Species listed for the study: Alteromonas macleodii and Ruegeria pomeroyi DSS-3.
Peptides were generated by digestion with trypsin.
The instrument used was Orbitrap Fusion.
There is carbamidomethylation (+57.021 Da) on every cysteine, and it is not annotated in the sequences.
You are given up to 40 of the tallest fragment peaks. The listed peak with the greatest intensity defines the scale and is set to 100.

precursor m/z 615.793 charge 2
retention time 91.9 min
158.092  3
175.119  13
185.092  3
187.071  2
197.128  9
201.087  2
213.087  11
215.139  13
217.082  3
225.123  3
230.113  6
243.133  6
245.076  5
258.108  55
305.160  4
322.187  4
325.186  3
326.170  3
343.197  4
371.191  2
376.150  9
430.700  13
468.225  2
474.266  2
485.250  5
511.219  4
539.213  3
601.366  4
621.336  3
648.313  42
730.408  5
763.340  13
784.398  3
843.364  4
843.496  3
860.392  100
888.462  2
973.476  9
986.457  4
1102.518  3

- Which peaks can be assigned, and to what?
  175.119 [y1], 322.187 [y2], 485.250 [y3], 648.313 [y4], 763.340 [y5], 860.392 [y6], 430.700 [y6^2+], 973.476 [y7], 1102.518 [y8], 258.108 [b3], 371.191 [b4], 158.092 [y1-NH3], 305.160 [y2-NH3], 468.225 [y3-NH3], 843.364 [y6-NH3], 230.113 [a3], 343.197 [a4], 185.092 [internal PD-CO], 201.087 [internal AE], 213.087 [internal PD], 326.170 [internal LPD], 376.150 [internal PDY], 539.213 [internal PDYY]

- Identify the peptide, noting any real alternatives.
  GAELPDYYFR, 99%
Further peaks fit a co-eluting peptide: EISDYFEAVR (2+, m/z 614.80): 243.133 [b2], 474.266 [y4], 621.336 [y5], 784.398 [y6], 986.457 [y8]